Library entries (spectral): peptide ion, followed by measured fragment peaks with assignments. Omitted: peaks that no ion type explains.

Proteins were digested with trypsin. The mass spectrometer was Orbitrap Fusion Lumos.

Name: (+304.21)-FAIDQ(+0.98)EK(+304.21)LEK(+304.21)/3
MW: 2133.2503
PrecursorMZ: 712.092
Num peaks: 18
305.2136 38 tag ion
424.2881 9 a(1)+
451.3195 100 y(1)+
452.2818 36 b(1)+
523.3184 21 b(2)+
563.3775 10 y(4)++
580.3618 27 y(2)+
627.9000 11 y(5)++
636.4009 11 b(3)+
692.4160 25 y(6)++
693.4452 22 y(3)+
721.4121 12 b(7)++
751.4296 30 b(4)+
777.9542 19 b(8)++
841.9913 13 y(9)++
842.4854 19 y(9)++ iso1
880.4675 10 b(5)+
1009.5136 11 b(6)+
Probability: 99%

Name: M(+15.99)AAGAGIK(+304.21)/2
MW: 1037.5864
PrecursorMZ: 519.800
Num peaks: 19
191.0848 35 a(2)+
219.0796 57 b(2)+
226.1183 12 b(3)-CH4SO+
283.1398 5 b(4)-CH4SO+
290.1166 27 b(3)+
305.2141 5 tag ion
347.1377 9 b(4)+
354.1784 7 b(5)-CH4SO+
411.1976 4 b(6)-CH4SO+
418.1751 3 b(5)+
451.3195 100 y(1)+
510.7940 2 precursor-H2O++
524.2842 3 b(7)-CH4SO+
564.4031 18 y(2)+
621.4247 70 y(3)+
692.4626 21 y(4)+
749.4839 59 y(5)+
820.5214 25 y(6)+
891.5607 5 y(7)+
Probability: 99%